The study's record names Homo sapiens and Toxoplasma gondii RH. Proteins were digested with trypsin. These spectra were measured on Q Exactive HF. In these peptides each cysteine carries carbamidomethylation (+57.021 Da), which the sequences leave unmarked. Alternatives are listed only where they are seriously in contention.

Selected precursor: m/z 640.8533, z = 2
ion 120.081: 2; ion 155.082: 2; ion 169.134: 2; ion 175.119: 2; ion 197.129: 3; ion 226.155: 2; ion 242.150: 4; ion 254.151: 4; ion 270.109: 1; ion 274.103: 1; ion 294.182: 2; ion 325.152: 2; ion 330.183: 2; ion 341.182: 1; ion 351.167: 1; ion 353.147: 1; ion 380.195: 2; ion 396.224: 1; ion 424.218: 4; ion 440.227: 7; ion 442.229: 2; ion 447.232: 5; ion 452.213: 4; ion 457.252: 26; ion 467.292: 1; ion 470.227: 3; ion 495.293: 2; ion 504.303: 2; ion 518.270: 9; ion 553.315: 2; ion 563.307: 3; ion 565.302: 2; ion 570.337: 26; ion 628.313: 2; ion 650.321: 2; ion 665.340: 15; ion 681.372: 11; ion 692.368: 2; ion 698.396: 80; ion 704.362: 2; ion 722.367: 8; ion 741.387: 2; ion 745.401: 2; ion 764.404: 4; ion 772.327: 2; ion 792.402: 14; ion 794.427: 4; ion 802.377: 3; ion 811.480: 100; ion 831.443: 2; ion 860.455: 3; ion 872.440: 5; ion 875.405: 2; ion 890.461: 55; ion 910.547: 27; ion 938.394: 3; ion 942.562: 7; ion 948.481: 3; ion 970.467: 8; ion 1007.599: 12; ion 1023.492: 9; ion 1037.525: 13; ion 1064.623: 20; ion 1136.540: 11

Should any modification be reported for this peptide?
No modifications to list.

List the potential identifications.
TDGPVIQLPNAR
How sure: confident

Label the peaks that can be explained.
155.082 (internal-GP), 169.134 (internal-PV-CO), 175.119 (y1), 197.129 (internal-PV), 242.150 (internal-IQ), 254.151 (internal-GPV), 270.109 (internal-DGP), 274.103 (b3), 353.147 (b4-H2O), 396.224 (internal-LPNA), 440.227 (y4-NH3), 442.229 (a5), 452.213 (b5-H2O), 457.252 (y4), 470.227 (b5), 504.303 (y9(2+)), 553.315 (y5-NH3), 565.302 (b6-H2O), 570.337 (y5), 681.372 (y6-NH3), 698.396 (y6), 811.480 (y7), 910.547 (y8), 1007.599 (y9), 1064.623 (y10)

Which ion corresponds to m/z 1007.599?
That's y9 at m/z 1007.599, in other words the last 9 residues (PVIQLPNAR), charge 1+.

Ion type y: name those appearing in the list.
y1, y4, y5, y6, y7, y8, y9 and y10.

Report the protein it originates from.
Nucleoside-triphosphatase 1 (NTP3, Q27893, Toxoplasma gondii), residues 534 to 545; number of other genes with the same peptide: 3.